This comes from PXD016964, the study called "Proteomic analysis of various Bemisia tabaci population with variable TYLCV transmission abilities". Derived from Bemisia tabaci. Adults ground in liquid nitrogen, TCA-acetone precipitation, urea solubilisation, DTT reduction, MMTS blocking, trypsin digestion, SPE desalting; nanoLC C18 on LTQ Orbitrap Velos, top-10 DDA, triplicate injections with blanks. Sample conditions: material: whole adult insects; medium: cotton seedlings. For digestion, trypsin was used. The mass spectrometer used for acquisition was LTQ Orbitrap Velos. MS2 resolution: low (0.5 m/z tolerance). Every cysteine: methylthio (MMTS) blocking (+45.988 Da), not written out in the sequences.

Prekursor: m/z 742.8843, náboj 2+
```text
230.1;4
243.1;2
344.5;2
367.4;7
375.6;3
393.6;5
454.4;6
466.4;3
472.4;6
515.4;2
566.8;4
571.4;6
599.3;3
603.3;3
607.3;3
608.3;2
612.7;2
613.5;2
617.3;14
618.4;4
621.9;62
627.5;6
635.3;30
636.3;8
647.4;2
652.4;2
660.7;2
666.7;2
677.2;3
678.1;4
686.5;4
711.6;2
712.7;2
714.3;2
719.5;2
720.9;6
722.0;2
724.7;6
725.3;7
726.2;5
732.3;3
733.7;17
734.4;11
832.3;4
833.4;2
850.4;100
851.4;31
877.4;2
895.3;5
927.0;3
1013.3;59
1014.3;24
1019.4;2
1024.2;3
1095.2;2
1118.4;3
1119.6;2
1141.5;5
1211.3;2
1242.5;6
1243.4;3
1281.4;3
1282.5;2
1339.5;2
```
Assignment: IETKYPTGEVYGK
Match confidence: almost certain
Monoisotopic mass: 1483.7559 Da | Precursor mass error: -1.2 ppm | Bond coverage: 9 of 12 | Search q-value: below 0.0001 | Protein: Cuticular protein (BEMITA_LOCUS6404, A0A9P0A697) | Protein positions: 80-92 | Taxon: Bemisia tabaci | Stretches of unproven order: I1-E2, G8-E9, G12-K13
Fragment matches: 243.1 = b2 | 454.4 = b4-H2O | 466.4 = y4 | 472.4 = b4 | 571.4 = y10^2 | 607.3 = a5 | 617.3 = b5-H2O | 621.9 = y11^2 | 635.3 = b5 | 636.3 = b5+i | 652.4 = y6 | 714.3 = b6-H2O | 732.3 = b6 | 733.7 = precursor-H2O^2 | 832.3 = y8-H2O | 850.4 = y8 | 851.4 = y8+i | 1013.3 = y9 | 1014.3 = y9+i | 1019.4 = b9 | 1118.4 = b10 | 1141.5 = y10 | 1242.5 = y11 | 1243.4 = y11+i | 1281.4 = b11 | 1282.5 = b11+i